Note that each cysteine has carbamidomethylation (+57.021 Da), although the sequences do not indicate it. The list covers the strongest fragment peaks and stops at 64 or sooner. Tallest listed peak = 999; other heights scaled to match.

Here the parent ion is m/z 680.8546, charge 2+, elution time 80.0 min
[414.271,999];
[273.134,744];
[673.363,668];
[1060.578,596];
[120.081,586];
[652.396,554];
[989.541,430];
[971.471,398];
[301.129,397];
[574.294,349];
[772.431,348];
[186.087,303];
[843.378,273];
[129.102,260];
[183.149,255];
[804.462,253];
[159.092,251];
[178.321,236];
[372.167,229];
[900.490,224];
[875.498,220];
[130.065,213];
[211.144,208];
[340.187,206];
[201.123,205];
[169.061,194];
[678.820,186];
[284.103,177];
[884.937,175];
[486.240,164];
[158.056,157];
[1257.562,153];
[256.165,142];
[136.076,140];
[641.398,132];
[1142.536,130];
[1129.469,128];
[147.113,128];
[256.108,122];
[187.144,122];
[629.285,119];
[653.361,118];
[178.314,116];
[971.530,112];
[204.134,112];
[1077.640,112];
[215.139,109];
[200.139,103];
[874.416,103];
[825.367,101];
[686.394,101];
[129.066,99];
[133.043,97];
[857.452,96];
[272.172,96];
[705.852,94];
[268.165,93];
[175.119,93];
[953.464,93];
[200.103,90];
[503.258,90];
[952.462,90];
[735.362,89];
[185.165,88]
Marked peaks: 129.102: y1-H2O | 136.076: immonium Y | 147.113: y1 | 159.092: immonium W | 268.165: internal PAV | 273.134: a2 | 284.103: b2-NH3 | 301.129: b2 | 372.167: b3 | 414.271: y4 | 641.398: y6 | 804.462: y7 | 875.498: y8 | 989.541: y9 | 1060.578: y10
Candidates, best first: {"NWANAYNIPAVK": 0.99}
PTMs: none
Elemental formula: C63H93N17O17
Error: +0.8 ppm
Explained intensity: 36%
Backbone bonds with an ion: 7 of 11
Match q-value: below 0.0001
Measured neutral mass: 1359.695 Da
Another precursor seems to contribute: DLQTNVDSAQAQVVAEQAR, 3+, precursor 681.68. Ions: 175.119: y1 | 503.258: y4 | 574.294: y5 | 673.363: y6 | 772.431: y7 | 900.490: y8 | 971.530: y9

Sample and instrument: Protease used: trypsin. Peptides were fragmented with HCD.